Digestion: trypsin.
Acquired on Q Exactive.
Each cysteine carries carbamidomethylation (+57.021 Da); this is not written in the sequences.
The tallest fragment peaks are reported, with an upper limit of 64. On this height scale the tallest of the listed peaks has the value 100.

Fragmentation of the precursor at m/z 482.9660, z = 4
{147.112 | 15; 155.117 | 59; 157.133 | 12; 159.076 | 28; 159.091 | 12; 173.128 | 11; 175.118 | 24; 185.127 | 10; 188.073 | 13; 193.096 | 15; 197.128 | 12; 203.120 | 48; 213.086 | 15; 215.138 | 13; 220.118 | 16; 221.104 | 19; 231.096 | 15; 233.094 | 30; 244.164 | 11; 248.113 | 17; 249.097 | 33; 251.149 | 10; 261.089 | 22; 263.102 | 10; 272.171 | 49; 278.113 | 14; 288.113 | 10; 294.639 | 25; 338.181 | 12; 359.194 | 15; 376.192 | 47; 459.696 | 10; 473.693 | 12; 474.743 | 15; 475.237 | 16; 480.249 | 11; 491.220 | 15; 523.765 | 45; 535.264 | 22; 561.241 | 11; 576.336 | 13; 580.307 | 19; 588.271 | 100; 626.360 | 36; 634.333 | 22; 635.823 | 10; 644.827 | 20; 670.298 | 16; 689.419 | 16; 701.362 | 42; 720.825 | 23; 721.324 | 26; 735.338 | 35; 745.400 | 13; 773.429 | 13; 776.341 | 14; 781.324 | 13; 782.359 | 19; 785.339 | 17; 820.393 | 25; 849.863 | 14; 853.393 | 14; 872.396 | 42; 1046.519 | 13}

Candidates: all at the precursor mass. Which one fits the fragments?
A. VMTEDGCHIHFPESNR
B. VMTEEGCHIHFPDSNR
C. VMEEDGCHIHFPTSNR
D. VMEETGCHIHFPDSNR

Candidate D.

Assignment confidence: confident
Peak labels: 588.271 is y5, 203.120 is a2, 376.192 is y3, 872.396 is y7, 735.338 is y6, 721.324 is y12++ M+1, 294.639 is y5++, 175.118 is y1, 720.825 is y12++, 785.339 is y13++, 670.298 is y11++, 491.220 is y4, 776.341 is y13-H2O++, 849.863 is y14++